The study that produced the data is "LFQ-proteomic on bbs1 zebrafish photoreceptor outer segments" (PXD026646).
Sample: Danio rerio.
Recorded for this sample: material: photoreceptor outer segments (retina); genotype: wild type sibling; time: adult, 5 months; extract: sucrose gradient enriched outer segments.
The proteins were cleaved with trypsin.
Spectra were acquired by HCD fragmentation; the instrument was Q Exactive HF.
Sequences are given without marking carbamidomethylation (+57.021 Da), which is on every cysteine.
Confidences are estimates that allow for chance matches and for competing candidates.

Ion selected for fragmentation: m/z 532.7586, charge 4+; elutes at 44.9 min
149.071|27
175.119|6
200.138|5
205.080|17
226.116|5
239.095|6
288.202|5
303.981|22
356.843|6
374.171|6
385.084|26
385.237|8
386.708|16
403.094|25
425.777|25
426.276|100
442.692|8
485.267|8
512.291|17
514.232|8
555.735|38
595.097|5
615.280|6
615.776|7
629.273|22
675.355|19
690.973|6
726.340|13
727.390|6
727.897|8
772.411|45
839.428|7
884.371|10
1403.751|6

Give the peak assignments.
{"y1": 175.12, "y2": 288.20, "y4": 512.29, "y5": 675.36, "y6": 772.41, "y6^2": 386.71, "b7": 884.37, "b7^2": 442.69, "b9^2": 555.74, "b10^2": 629.27, "int(PEF)": 374.17}

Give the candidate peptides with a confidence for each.
SQHHHEQPEFVPYSHLR, probability 0.99

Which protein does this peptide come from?
Cytochrome c oxidase subunit 6A1, mitochondrial isoform X1 (cox6a1, A0AC58G6A6), residues 111 to 127.

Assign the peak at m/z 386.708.
At m/z 386.708 the ion is y6^2, which denotes the last 6 residues (PYSHLR), charge 2+.

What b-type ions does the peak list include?
b7, b9 and b10.

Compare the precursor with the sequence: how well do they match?
The calculated m/z comes out at 532.7581, for an error of +0.9 ppm.